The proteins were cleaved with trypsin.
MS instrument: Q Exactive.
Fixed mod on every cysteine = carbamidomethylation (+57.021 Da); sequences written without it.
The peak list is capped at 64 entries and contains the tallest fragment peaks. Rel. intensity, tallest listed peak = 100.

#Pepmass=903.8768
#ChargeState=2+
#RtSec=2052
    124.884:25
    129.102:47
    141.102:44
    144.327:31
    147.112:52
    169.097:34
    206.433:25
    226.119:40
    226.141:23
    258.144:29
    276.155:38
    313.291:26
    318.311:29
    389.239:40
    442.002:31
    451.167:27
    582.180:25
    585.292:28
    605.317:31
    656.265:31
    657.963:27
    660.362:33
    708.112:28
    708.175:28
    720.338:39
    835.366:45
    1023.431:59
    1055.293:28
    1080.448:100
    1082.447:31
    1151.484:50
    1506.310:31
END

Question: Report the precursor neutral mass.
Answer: The m/z less the proton mass (1.00728), all multiplied by 2, is 1805.739 Da.

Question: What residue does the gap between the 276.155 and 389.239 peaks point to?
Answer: The distance between the peaks is 113.084, which fits the residue mass of leucine or isoleucine (L/I), 113.084.

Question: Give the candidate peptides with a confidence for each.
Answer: PAGNSNDAGGMDDTDLEK (prob. 0.99)

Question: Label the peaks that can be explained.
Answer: y1-H2O = 129.102; a2 = 141.102; y1 = 147.112; b2 = 169.097; b3 = 226.119; y2-H2O = 258.144; y2 = 276.155; y3 = 389.239; y5 = 605.317; b7 = 656.265; y6 = 720.338; y7 = 835.366; y9 = 1023.431; y10 = 1080.448; y11 = 1151.484

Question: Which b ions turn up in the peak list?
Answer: b2, b3 and b7.

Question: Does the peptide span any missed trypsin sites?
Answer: None present.

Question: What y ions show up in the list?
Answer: y1, y2, y3, y5, y6, y7, y9, y10 and y11.

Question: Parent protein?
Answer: Vasodilator-stimulated phosphoprotein (vaspb, A0A671V2Q8), residues 376 to 393.